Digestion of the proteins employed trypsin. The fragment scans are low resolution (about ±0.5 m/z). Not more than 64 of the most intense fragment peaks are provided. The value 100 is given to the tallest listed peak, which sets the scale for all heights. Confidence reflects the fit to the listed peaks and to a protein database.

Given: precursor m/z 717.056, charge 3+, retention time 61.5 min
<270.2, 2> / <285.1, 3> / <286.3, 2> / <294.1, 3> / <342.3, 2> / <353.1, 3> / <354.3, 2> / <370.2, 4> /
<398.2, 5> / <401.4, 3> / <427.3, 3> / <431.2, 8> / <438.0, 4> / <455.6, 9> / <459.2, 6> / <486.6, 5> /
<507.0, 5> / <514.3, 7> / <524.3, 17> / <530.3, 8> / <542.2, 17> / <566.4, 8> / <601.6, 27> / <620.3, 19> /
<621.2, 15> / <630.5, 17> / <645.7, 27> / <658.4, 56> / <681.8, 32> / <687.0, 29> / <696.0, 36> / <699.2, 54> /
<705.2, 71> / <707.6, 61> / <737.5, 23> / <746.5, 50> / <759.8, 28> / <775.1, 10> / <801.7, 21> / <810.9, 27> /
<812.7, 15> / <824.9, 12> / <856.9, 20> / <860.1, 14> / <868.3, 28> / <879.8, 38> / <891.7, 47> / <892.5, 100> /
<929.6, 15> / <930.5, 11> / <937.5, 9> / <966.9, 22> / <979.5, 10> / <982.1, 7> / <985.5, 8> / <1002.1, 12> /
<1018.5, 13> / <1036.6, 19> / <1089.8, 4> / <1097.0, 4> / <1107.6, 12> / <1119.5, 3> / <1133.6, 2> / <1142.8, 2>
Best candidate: SVVMGTKDTVTTGLTGAVNVAK (99%)
Modifications: none | Matched intensity: 31% | Backbone bonds with an ion: 10 of 21 | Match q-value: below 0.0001 | Measured neutral mass: 2148.146 Da
Interpreted peaks:
<270.2, 2> <n/a> / <285.1, 3> <n/a> / <286.3, 2> <n/a> / <294.1, 3> <n/a> / <342.3, 2> <n/a> / <353.1, 3> <n/a> / <354.3, 2> <n/a> / <370.2, 4> <n/a> /
<398.2, 5> <n/a> / <401.4, 3> <n/a> / <427.3, 3> <n/a> / <431.2, 8> <n/a> / <438.0, 4> <n/a> / <455.6, 9> <n/a> / <459.2, 6> <n/a> / <486.6, 5> <n/a> /
<507.0, 5> <y11-H2O 2+> / <514.3, 7> <n/a> / <524.3, 17> <n/a> / <530.3, 8> <y5> / <542.2, 17> <n/a> / <566.4, 8> <y12 2+> / <601.6, 27> <y6> / <620.3, 19> <n/a> /
<621.2, 15> <n/a> / <630.5, 17> <b13-H2O 2+> / <645.7, 27> <n/a> / <658.4, 56> <y7> / <681.8, 32> <n/a> / <687.0, 29> <n/a> / <696.0, 36> <b14 2+> / <699.2, 54> <n/a> /
<705.2, 71> <n/a> / <707.6, 61> <n/a> / <737.5, 23> <n/a> / <746.5, 50> <b15 2+> / <759.8, 28> <y8> / <775.1, 10> <b16 2+> / <801.7, 21> <b17-H2O 2+ or b8-NH3> / <810.9, 27> <n/a> /
<812.7, 15> <n/a> / <824.9, 12> <n/a> / <856.9, 20> <n/a> / <860.1, 14> <b18 2+> / <868.3, 28> <n/a> / <879.8, 38> <n/a> / <891.7, 47> <n/a> / <892.5, 100> <n/a> /
<929.6, 15> <y10> / <930.5, 11> <y10 13C> / <937.5, 9> <n/a> / <966.9, 22> <b20 2+> / <979.5, 10> <n/a> / <982.1, 7> <y20 2+> / <985.5, 8> <n/a> / <1002.1, 12> <b21 2+> /
<1018.5, 13> <b10> / <1036.6, 19> <n/a> / <1089.8, 4> <n/a> / <1097.0, 4> <n/a> / <1107.6, 12> <n/a> / <1119.5, 3> <n/a> / <1133.6, 2> <n/a> / <1142.8, 2> <n/a>